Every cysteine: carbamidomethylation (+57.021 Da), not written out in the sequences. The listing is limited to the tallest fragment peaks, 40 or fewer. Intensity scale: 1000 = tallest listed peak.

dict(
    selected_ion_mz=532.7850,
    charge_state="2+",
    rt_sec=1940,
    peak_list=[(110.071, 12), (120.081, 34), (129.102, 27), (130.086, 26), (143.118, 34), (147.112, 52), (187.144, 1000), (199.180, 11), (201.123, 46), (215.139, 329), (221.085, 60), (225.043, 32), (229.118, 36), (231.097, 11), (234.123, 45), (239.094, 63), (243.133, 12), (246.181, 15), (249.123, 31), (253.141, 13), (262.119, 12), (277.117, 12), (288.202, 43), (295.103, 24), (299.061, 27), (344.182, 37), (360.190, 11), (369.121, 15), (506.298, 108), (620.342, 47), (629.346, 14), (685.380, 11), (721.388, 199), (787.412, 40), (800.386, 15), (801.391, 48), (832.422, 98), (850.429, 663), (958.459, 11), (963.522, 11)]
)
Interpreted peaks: y1 at 147.11 | y2 at 246.18 | y4 at 506.30 | y5 at 620.34 | y6 at 721.39 | y7 at 850.43 | y8 at 963.52 | b2 at 215.14 | b3 at 344.18 | y1-H2O at 129.10 | y1-NH3 at 130.09 | y7-H2O at 832.42 | a2 at 187.14 | int ET at 231.10 | int LE at 243.13 | int PYV at 360.19
Sequence: TLETNPYVK - very high, 99%
Mods: none
Molecular formula: C48H77N11O16
Intensity explained: 79%
Bonds covered: 7 of 8
Organism: Homo sapiens
Measured neutral mass: 1063.555 Da

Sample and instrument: Taxonomy: Homo sapiens. The protease here was trypsin. Method used for fragmentation: HCD.